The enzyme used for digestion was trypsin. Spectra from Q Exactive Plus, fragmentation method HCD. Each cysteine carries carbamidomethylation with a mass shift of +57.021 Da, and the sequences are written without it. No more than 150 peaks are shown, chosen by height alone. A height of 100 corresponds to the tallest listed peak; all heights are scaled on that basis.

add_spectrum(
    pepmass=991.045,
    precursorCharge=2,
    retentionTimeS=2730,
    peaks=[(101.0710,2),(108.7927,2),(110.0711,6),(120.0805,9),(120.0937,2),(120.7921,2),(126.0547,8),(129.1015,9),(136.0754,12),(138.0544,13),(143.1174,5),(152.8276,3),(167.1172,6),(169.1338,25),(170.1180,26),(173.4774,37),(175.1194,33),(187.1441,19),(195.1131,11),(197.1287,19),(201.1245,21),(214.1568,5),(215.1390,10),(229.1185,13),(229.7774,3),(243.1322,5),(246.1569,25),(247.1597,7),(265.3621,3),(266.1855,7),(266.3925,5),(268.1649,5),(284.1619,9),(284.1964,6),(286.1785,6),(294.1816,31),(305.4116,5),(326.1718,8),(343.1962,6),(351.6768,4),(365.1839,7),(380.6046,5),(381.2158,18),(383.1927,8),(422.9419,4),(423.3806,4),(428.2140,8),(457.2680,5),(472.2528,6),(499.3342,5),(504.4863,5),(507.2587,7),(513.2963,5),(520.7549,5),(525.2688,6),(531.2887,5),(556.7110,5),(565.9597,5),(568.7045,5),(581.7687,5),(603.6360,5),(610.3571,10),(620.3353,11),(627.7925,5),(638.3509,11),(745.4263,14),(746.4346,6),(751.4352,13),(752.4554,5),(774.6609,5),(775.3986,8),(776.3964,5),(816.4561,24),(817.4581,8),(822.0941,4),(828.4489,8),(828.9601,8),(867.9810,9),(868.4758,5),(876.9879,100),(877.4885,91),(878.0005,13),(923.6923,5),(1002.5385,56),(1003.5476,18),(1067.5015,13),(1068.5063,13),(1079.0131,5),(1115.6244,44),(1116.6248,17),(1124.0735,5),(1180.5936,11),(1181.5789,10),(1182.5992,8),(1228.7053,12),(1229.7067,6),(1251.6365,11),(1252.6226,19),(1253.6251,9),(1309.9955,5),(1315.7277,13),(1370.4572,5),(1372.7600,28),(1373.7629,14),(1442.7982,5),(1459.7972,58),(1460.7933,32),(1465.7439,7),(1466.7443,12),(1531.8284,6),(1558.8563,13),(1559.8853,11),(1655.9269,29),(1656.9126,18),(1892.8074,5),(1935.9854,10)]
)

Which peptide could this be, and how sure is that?
DLPPVSGSIIWAK[hydroxyisobutyryl]QIDR (90%)

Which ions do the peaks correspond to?
101.0710 Imm-Q, 167.1172 int(PP-CO), 169.1338 int(PV-CO), 175.1194 y1, 195.1131 int(PP), 197.1287 int(PV), 201.1245 a2, 229.1185 b2, 284.1619 int(PVS), 286.1785 int(AK[hydroxyisobutyryl]), 294.1816 int(PPV), 326.1718 b3, 343.1962 int(K[hydroxyisobutyryl]Q), 381.2158 int(PPVS), 428.2140 int(PVSGS), 472.2528 int(WAK[hydroxyisobutyryl]), 525.2688 int(PPVSGS), 531.2887 y4, 745.4263 y5, 746.4346 y5 isotope, 816.4561 y6, 817.4581 y6 isotope, 867.9810 y15-H2O^2+, 868.4758 y15-H2O^2+ isotope, 876.9879 y15^2+, 877.4885 y15^2+ isotope, 1002.5385 y7, 1003.5476 y7 isotope, 1115.6244 y8, 1116.6248 y8 isotope, 1228.7053 y9, 1229.7067 y9 isotope, 1315.7277 y10, 1372.7600 y11, 1373.7629 y11 isotope, 1459.7972 y12, 1460.7933 y12 isotope, 1558.8563 y13, 1655.9269 y14